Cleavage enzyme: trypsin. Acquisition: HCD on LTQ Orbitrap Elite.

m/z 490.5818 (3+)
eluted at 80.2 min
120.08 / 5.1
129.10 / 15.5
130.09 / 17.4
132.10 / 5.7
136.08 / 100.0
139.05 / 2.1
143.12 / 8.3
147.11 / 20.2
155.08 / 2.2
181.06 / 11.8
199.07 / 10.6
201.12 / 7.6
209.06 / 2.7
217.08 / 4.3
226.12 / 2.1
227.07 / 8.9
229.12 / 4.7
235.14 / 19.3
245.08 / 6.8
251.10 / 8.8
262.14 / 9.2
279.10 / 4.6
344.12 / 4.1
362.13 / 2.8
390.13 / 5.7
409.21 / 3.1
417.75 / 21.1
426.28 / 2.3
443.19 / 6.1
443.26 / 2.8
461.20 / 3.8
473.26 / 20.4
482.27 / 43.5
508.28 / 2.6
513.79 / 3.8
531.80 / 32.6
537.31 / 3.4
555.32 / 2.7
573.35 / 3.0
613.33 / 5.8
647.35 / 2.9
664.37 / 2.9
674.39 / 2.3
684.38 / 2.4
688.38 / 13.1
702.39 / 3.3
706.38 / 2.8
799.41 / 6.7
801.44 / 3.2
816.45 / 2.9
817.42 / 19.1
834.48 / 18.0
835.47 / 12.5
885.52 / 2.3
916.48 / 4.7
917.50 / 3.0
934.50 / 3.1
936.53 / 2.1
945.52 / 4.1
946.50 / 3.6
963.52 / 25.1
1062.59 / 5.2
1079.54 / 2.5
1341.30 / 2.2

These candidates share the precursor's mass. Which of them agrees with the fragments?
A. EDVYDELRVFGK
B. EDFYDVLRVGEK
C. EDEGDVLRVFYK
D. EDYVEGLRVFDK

Chosen: D (EDYVEGLRVFDK).

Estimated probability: 99%
Interpreted peaks: F immonium (120.08), y1-H2O (129.10), y1-NH3 (130.09), Y immonium (136.08), y1 (147.11), int VE-CO (201.12), a2 (217.08), b2-H2O (227.07), int VE (229.12), b2 (245.08), int DY-CO (251.10), y2 (262.14), int DY (279.10), b3-H2O (390.13), y3 (409.21), y7++ (417.75), int GLRV (426.28), y8-H2O++ (473.26), y8++ (482.27), y4 (508.28), y9++ (531.80), y10++ (613.33), y5-NH3 (647.35), y5 (664.37), y7 (834.48), y8-H2O (945.52), y8-NH3 (946.50), y8 (963.52), y9 (1062.59)